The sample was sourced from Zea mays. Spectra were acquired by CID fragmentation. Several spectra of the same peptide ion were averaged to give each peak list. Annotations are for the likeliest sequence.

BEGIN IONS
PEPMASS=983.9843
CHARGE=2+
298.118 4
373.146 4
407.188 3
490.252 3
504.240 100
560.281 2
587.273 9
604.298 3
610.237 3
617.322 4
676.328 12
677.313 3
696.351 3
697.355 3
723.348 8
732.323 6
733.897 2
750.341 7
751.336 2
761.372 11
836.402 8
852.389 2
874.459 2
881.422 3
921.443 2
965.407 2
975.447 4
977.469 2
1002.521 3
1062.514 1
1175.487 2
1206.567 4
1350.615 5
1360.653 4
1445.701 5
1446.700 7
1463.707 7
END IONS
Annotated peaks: 373.146 = internal PSMG; 407.188 = y4; 504.240 = y5; 587.273 = b6; 617.322 = y6; 732.323 = b7-H2O; 750.341 = b7; 751.336 = b7 13C; 761.372 = y8; 874.459 = y9; 965.407 = b9; 975.447 = precursor-NH3²⁺; 1002.521 = y10; 1206.567 = b11; 1350.615 = b13; 1445.701 = b14-H2O; 1446.700 = b14-NH3; 1463.707 = b14
Sequences that fit:
1. MASSPLYTNQLGSIPSMGL (prob. 0.90)
Modifications: none | Theoretical neutral mass: 1965.9540 Da | Bond coverage: 8 of 18